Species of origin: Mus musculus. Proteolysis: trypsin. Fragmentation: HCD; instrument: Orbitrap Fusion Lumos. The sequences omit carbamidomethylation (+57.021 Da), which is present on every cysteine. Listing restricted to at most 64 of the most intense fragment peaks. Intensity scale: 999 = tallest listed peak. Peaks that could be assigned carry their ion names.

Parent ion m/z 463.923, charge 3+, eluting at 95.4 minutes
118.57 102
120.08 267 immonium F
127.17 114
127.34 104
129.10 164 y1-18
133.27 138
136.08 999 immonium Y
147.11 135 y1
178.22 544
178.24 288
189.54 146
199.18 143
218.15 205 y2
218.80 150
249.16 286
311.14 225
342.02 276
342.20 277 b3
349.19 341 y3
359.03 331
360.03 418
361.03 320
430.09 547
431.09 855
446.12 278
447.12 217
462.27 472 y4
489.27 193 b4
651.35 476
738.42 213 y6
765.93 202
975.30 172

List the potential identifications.
ELVFYYLIMAK
Estimated confidence: very strong
Runners-up: none